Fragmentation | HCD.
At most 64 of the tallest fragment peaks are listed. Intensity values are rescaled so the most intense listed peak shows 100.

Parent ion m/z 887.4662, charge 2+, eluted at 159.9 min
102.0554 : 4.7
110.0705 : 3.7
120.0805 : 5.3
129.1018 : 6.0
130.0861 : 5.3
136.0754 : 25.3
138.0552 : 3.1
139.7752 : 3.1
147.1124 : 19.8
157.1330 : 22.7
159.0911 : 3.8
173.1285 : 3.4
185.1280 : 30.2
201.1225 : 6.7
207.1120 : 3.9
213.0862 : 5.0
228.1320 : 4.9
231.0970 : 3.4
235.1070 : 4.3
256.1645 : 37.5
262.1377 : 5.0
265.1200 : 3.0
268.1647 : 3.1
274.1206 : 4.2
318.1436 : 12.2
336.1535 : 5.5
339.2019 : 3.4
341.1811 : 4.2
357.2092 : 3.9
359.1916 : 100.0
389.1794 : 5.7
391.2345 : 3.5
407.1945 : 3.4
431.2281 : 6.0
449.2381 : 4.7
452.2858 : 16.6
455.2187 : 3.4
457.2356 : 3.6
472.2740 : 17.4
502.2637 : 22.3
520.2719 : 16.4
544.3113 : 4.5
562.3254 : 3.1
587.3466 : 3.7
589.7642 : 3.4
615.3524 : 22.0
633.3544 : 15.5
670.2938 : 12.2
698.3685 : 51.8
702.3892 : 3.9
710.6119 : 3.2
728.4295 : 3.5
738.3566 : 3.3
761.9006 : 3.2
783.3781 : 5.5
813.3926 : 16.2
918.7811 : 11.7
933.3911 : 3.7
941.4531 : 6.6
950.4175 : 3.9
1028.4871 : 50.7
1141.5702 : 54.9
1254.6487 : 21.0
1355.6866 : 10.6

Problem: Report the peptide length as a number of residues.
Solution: Number of residues: 16.

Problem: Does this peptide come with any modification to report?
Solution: No.

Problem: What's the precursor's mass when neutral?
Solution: 1772.918 Da, which is the difference m/z − 1.00728 multiplied by 2.

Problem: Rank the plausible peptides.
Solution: AIAYTILSQDPELPDK (prob. 0.99)

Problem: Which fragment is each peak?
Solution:
* 147.1124 = y1
* 262.1377 = y2
* 359.1916 = y3
* 472.2740 = y4
* 698.3685 = y6
* 813.3926 = y7
* 941.4531 = y8
* 1028.4871 = y9
* 1141.5702 = y10
* 1254.6487 = y11
* 1355.6866 = y12
* 185.1280 = b2
* 256.1645 = b3
* 520.2719 = b5
* 633.3544 = b6
* 129.1018 = y1-H2O
* 130.0861 = y1-NH3
* 341.1811 = y3-H2O
* 502.2637 = b5-H2O
* 615.3524 = b6-H2O
* 728.4295 = b7-H2O
* 157.1330 = a2
* 173.1285 = int(LS-CO)
* 201.1225 = int(LS)
* 207.1120 = int(AY-CO)
* 213.0862 = int(DP)
* 235.1070 = int(AY)
* 318.1436 = int(AYT-H2O)
* 336.1535 = int(AYT)
* 449.2381 = int(IAYT)
* 102.0554 = immonium E
* 136.0754 = immonium Y

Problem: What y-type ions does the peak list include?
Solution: y1, y2, y3, y4, y6, y7, y8, y9, y10, y11 and y12.